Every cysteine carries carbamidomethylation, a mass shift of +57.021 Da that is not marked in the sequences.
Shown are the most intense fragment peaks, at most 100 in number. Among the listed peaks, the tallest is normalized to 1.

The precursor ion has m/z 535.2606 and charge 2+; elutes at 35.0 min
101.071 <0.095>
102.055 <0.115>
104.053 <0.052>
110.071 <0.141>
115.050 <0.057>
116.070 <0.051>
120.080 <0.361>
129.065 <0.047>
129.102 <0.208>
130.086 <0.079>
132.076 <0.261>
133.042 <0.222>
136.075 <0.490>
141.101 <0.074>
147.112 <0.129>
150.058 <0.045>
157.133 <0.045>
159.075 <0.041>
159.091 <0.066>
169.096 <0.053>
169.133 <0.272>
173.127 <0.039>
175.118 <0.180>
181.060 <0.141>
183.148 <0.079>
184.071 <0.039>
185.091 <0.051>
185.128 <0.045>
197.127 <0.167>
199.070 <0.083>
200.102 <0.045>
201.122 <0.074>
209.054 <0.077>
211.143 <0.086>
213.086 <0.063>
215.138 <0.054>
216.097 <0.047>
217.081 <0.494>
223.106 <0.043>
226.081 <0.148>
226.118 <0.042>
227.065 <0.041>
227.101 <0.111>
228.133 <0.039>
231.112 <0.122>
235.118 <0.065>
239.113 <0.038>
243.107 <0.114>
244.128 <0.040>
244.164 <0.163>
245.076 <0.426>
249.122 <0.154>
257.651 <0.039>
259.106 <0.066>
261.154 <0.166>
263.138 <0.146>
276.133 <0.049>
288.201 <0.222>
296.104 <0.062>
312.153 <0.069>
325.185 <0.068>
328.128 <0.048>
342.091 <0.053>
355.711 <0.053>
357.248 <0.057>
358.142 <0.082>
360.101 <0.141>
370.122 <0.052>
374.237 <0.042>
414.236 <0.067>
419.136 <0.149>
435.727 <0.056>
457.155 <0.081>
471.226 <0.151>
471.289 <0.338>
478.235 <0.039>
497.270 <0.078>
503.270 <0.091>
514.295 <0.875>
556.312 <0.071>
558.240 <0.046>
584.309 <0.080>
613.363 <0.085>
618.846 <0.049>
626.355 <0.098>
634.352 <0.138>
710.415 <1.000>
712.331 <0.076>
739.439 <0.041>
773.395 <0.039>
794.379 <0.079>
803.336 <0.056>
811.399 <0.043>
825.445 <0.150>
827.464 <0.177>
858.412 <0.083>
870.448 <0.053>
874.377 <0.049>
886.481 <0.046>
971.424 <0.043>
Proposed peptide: DEDPVPEIR
Confidence in the match: 0.99
Theoretical neutral mass: 1068.5088 Da
Explained intensity: 34%
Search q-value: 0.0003
Protein: vesicle-fusing ATPase (LOC116302752, A0A6P8IMB3)
Position in protein: 720-728
Observed mass: 1068.507 Da
Order not shown by the fragments: D1-E2, P6-E7
Assigned peaks: 175.118 (y1 +R), 288.201 (y2 +I), 514.295 (y4 +PE), 257.651 (y4^2), 613.363 (y5 +V), 710.415 (y6 +P), 355.711 (y6^2), 825.445 (y7 +D), 245.076 (b2 +DE), 360.101 (b3 +D), 457.155 (b4 +P), 497.270 (y4-NH3), 227.065 (b2-H2O), 342.091 (b3-H2O), 217.081 (a2), 312.153 (internal DPV), 102.055 (imm(E))

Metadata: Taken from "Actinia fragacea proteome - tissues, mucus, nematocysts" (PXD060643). Biological source: Actinia fragacea. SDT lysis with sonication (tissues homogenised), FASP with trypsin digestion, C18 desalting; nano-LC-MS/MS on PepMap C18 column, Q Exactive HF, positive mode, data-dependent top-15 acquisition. Peptides were generated by digestion with trypsin. Data were collected with HCD fragmentation on Q Exactive HF.